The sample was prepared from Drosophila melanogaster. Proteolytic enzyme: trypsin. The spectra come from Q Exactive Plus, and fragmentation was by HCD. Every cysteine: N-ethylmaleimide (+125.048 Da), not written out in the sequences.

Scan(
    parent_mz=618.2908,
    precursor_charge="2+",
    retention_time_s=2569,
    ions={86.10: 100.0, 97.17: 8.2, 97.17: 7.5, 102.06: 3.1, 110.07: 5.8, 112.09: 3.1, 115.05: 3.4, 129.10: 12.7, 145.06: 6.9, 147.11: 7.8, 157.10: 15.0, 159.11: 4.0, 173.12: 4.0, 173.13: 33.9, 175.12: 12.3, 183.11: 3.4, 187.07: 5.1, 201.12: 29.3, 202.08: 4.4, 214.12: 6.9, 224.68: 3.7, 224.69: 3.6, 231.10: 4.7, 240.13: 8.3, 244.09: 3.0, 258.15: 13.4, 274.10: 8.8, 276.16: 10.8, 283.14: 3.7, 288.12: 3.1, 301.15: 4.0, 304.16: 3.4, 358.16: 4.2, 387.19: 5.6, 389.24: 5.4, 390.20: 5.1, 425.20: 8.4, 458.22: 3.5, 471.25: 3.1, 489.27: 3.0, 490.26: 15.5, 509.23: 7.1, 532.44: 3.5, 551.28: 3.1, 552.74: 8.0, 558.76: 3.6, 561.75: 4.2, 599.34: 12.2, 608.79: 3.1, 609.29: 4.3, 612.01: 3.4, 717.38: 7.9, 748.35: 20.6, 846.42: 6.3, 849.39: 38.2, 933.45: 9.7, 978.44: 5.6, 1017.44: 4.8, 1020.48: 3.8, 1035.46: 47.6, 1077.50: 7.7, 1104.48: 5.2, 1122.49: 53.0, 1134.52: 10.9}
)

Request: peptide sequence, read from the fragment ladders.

The 2+ precursor at m/z 618.2908 corresponds to a neutral mass of 1234.567 Da.

Take water plus a proton (19.018) as the start and read the y series from the C-terminus:
y1 175.12: +156.10 = R
y2 304.16: +129.04 = perhaps E
y4 490.26: +186.10 = possibly S + V (order not shown)
y6 748.35: +258.09 = perhaps E + E
y7 849.39: +101.04 = T
y8 978.44: +129.05 = E
y9 1035.46: +57.02 = G
y10 1122.49: +87.03 = S
From the final y ion to the full peptide (MH+): 113.08 = L/I

The b series is read from the N-terminus and starts from a proton (1.007):
b2 201.12: +200.11 = possibly L/I + S, or T + V (order not shown)
b3 258.15: +57.03 = G
b4 387.19: +129.04 = E

The steps fix LSGET(258.09 Da)(186.10 Da)(129.04 Da)R, where a mass stands for residues that they leave open. L is written for L/I.

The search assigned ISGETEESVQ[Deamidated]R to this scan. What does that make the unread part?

- EE: calculated 258.085, observed 258.09
- SV: calculated 186.100, observed 186.10
- Q[Deamidated]: calculated 129.043, observed 129.04
Peptide mass: 1234.568 Da (calculated).

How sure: very strong, 99%
Ions assigned:
- L/I immonium, 86.10
- y10+, 1122.49
- y9+, 1035.46
- y7+, 849.39
- a2+, 173.13
- b2+, 201.12
- y6+, 748.35
- y4+, 490.26
- b3+, 258.15
- y1+, 175.12
- internal-SGE, 274.10
- y7++, 425.20
- b3-H2O+, 240.13
- y10-H2O++, 552.74
- y9-H2O++, 509.23
- internal-SG, 145.06
- y8+, 978.44
- b4+, 387.19
- y10-H2O+, 1104.48
- internal-GE, 187.07
- y9-H2O+, 1017.44
- internal-ET, 231.10
- precursor-H2O++, 609.29
- y10++, 561.75
- y5-H2O++, 301.15
- b2-H2O+, 183.11
- y2+, 304.16
- internal-GET, 288.12
- R-NH3 immonium, 112.09
- E immonium, 102.06